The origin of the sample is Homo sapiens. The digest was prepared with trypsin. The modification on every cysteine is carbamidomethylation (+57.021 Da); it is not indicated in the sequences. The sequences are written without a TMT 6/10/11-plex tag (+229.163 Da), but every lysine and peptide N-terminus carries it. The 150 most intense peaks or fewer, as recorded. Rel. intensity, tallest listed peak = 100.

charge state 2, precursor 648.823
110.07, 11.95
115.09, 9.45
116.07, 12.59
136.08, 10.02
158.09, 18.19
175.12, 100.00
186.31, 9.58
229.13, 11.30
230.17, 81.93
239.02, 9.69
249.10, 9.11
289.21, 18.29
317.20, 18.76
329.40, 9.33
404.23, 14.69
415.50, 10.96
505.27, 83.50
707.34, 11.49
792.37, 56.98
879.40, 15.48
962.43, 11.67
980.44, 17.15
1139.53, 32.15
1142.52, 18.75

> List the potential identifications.
#1 SSWSDSTAAR (firm)

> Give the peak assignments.
y1-NH3: 158.09
y1: 175.12
y2-NH3: 229.13
intact tag: 230.17
a1: 289.21
b1: 317.20
b2: 404.23
y5: 505.27
y7: 707.34
b5: 792.37
b6: 879.40
b7-H2O: 962.43

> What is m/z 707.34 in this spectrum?
The peak at m/z 707.34 is the ion y7, which here means the last 7 residues (SDSTAAR), charge 1+.

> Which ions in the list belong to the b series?
b1, b2, b5 and b6.

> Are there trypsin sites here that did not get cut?
Zero.

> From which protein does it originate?
Epithelial discoidin domain-containing receptor 1 (DDR1, Q08345), residues 51 to 60.